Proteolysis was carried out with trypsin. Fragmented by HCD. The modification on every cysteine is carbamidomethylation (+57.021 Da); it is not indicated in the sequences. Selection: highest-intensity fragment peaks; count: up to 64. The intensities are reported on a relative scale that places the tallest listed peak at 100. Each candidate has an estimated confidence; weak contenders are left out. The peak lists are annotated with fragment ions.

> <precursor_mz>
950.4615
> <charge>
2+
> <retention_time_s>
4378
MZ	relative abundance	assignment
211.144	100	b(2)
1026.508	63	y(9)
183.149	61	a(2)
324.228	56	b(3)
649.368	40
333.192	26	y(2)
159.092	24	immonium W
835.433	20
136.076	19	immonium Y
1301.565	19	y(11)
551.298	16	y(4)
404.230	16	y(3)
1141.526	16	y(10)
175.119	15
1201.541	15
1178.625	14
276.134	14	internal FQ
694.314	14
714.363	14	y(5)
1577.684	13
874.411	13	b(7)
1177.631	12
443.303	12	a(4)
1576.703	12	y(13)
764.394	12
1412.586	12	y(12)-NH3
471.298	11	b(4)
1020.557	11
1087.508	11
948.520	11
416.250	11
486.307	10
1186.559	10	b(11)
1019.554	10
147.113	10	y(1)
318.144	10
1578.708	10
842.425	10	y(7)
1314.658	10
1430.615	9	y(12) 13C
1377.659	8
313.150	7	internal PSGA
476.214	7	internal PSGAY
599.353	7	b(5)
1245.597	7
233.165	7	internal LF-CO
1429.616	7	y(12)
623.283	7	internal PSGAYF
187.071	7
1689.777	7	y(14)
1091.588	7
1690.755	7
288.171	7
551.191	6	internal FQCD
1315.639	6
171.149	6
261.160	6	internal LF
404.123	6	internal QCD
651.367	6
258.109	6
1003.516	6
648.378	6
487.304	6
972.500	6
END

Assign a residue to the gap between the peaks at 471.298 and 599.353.
The spacing of 128.055 matches glutamine (Q), whose residue mass is 128.059.

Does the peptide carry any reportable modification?
Modifications to report: none.

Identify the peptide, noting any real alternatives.
PLLFQCDPSGAYFAWK
ID confidence: 99%

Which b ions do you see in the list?
b2, b3, b4, b5, b7 and b11.